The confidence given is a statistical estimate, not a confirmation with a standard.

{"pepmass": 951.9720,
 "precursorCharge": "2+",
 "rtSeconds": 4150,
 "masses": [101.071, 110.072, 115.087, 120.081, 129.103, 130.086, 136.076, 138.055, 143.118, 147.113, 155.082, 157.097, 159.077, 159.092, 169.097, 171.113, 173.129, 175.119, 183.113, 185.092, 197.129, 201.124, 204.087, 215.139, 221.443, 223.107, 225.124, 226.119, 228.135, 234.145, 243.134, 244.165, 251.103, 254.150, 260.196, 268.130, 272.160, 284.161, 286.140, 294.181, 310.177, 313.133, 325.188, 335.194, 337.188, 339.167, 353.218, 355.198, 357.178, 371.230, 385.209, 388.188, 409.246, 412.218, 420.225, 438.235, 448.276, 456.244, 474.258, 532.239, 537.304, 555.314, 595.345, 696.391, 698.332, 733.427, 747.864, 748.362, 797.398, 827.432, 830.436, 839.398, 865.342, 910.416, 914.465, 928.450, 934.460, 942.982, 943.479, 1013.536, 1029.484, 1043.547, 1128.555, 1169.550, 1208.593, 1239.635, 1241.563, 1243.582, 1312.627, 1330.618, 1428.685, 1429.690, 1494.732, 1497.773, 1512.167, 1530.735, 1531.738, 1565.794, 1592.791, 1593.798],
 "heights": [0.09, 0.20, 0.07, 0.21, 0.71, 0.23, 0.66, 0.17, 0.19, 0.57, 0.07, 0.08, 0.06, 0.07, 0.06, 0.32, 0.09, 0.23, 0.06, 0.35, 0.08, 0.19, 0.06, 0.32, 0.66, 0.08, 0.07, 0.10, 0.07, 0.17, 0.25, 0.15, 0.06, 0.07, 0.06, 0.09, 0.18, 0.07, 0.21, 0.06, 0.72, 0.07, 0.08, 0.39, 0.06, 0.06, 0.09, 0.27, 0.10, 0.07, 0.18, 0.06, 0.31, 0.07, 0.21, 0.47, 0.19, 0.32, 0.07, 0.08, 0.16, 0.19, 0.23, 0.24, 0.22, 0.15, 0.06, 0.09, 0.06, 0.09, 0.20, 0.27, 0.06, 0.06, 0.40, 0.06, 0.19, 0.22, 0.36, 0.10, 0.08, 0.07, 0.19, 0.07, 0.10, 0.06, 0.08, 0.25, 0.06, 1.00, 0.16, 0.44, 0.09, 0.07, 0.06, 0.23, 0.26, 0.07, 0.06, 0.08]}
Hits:
* VATTTVSDDVSMTFITSK - 99%
Elemental formula: C81H135N19O31S
Explained intensity: 42%
Cleavages seen: 16 of 17
Species: Homo sapiens
Neutral mass: 1901.929 Da
Order not fixed by the main ion series: V1-A2
Peak identities:
Imm-F 120.081
y1-H2O 129.103
y1-NH3 130.086
a2 143.118
y1 147.113
b2 171.113
y2 234.145
a3 244.165
b3-H2O 254.150
b3 272.160
y3 335.194
b4-H2O 355.198
y4 448.276
b5-H2O 456.244
b5 474.258
b6-H2O 555.314
y5 595.345
y6 696.391
y7 827.432
y8 914.465
y9 1013.536
y10 1128.555
y11 1243.582
y12 1330.618
y13 1429.690
y14 1530.735
y14 13C 1531.738

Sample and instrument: Sample from Homo sapiens. Recorded for this sample: material: kidney tissue; method: LC-MS/MS, Q Exactive HF. The technique used to fragment the peptides was HCD.